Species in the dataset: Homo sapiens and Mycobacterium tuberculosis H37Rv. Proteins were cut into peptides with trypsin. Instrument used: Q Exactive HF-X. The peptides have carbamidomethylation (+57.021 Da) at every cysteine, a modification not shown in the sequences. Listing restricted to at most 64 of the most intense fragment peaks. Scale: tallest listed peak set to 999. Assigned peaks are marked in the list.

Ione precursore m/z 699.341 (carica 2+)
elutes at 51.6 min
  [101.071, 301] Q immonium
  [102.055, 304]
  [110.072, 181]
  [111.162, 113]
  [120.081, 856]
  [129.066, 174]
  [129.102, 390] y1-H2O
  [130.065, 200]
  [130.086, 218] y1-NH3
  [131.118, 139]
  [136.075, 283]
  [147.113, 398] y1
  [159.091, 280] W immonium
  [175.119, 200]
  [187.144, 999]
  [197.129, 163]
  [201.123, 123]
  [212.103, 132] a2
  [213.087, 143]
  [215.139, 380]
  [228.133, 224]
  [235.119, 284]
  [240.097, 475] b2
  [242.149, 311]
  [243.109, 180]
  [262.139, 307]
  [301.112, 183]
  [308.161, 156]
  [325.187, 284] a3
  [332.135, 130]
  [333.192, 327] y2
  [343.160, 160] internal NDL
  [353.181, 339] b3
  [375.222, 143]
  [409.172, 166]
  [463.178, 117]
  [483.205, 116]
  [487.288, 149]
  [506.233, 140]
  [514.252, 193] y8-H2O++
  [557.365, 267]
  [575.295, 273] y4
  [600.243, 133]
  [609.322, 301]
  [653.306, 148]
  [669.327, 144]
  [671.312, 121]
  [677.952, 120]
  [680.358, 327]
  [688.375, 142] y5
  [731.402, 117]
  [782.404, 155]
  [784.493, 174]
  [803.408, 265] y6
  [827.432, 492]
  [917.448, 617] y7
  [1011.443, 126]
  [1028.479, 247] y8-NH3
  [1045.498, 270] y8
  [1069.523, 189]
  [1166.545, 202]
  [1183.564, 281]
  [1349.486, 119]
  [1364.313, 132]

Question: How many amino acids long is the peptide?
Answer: The peptide has 11 residues.

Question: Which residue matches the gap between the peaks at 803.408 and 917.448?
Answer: Spacing 114.040 -> asparagine (N), residue mass 114.043.

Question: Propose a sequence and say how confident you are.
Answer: (pyro)-QQIQNDLNQWK, 90%
Apparently also in the isolation window: TLNNQFASFIDK/2 at m/z 699.36, with b2 215.14, y2 262.14, y3 375.22, y5 609.32, y6 680.36, y7 827.43